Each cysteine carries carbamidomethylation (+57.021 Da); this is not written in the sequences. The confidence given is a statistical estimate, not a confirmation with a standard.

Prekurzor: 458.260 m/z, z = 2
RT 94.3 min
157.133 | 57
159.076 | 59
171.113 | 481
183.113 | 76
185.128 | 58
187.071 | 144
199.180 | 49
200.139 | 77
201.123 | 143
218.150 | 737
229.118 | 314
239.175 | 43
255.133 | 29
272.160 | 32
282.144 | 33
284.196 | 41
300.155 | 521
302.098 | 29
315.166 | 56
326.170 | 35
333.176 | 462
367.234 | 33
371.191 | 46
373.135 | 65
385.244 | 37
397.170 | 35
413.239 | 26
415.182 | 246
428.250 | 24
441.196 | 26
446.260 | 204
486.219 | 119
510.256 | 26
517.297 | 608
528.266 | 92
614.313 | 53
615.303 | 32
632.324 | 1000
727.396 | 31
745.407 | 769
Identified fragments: 218.150 y2 +AK, 333.176 y3 +D, 446.260 y4 +L, 517.297 y5 +A, 632.324 y6 +D, 745.407 y7 +L, 171.113 b2 +GL, 284.196 b3 +L, 200.139 y2-H2O, 201.123 y2-NH3, 315.166 y3-H2O, 428.250 y4-H2O, 614.313 y6-H2O, 615.303 y6-NH3, 727.396 y7-H2O, 157.133 AL-CO internal, 159.076 DA-CO internal, 185.128 AL internal, 187.071 DA internal, 229.118 LD internal, 300.155 LDA internal, 371.191 ALDA internal, 413.239 LLDA internal, 415.182 DALD internal
Peptide call: GLLDALDAK
Reliability: 99%
Calculated mass: 914.5073 Da | Bond coverage: 6 of 8 | Source protein: Trigger factor (tig, Q5LR43) | Species: Ruegeria pomeroyi

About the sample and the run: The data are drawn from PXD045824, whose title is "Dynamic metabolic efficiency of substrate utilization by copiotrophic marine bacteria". Organisms in this study: Alteromonas macleodii and Ruegeria pomeroyi DSS-3. Two copiotrophic marine bacteria, Ruegeria pomeroyi DSS-3 and Alteromonas macleodii MIT1002, were grown in batch culture on glucose, acetate, or both at equal carbon equivalents. Growth, uptake, respiration and gene and protein expression were followed through the growth cycle to understand determinants of bacterial growth and carbon use efficiency. Proteomes of biological triplicates were measured by label-free LC-MS/MS. Experimental condition: strain: DSS-3; material: cells; medium: acetate. The protease here was trypsin. Note that the instrument was Orbitrap Fusion.